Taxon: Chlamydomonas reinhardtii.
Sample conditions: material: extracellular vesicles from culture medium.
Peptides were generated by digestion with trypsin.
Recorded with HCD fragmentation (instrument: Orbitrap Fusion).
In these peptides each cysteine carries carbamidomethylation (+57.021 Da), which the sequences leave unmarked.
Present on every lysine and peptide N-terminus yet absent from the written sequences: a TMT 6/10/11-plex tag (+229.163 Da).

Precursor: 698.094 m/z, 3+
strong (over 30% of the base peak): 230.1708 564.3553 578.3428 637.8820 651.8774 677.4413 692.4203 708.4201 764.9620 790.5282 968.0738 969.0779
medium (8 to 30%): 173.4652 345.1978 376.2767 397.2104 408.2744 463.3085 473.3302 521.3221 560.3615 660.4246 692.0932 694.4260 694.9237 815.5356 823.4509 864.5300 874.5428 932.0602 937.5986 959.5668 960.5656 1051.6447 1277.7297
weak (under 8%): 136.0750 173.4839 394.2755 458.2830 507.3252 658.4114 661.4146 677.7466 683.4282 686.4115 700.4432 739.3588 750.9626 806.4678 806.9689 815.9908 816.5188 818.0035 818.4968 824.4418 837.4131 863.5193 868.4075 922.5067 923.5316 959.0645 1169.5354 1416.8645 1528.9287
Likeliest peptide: DLKPENFLLTSK, probability 0.99
PTMs: only the fixed ones
Calculated monoisotopic mass: 2091.2548 Da
Matched intensity: 59%
Bonds covered: 10 of 11
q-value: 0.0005
Species: Chlamydomonas reinhardtii
Precursor neutral mass: 2091.260 Da
Matched peaks: 376.2767 y1 | 463.3085 y2 | 564.3553 y3 | 677.4413 y4 | 790.5282 y5 | 937.5986 y6 | 1051.6447 y7 | 1277.7297 y9 | 818.0035 y10++ | 874.5428 y11++ | 345.1978 b1 | 458.2830 b2 | 815.5356 b3 | 408.2744 b3++ | 521.3221 b5++ | 578.3428 b6++ | 651.8774 b7++ | 708.4201 b8++ | 1528.9287 b9 | 764.9620 b9++ | 806.9689 b10-NH3++ | 692.0932 p-H2O+++ | 692.4203 p-NH3+++ | 230.1708 cleaved tag